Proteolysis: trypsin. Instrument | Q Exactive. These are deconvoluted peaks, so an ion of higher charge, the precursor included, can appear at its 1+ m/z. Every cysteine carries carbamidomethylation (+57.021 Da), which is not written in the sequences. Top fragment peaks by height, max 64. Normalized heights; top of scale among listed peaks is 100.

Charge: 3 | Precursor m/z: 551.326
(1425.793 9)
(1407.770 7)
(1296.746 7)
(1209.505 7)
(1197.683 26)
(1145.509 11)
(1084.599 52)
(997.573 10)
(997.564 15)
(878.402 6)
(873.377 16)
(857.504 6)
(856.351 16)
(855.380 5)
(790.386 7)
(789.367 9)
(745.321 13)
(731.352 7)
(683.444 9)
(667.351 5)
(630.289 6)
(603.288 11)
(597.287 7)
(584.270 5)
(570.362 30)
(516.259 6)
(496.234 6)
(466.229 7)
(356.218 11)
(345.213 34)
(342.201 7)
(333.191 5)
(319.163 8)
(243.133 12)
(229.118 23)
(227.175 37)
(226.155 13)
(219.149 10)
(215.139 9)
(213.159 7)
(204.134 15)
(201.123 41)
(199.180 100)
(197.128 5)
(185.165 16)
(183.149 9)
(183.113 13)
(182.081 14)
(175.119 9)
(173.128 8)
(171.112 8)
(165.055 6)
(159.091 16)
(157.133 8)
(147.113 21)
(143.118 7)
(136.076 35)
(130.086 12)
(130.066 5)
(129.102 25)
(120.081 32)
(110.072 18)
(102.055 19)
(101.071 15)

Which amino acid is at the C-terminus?
K (lysine).

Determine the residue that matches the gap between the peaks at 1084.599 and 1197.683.
Between the peaks lies a gap of 113.084, matching leucine or isoleucine (L/I), for which the residue mass is 113.084.

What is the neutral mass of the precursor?
From (m/z − 1.00728) × 3 we get 1650.956 Da.

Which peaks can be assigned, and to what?
147.113 y1+
345.213 y3+
570.362 y5+
683.444 y6+
997.564 y9+
1084.599 y10+
1197.683 y11+
1296.746 y12+
1425.793 y13+
227.175 b2+
356.218 b3+
129.102 y1-H2O+
130.086 y1-NH3+
199.180 a2+
342.201 internal LEV
101.071 immonium Q
102.055 immonium E

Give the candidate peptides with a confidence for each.
LLEVLSGEQLPKPTK, 99%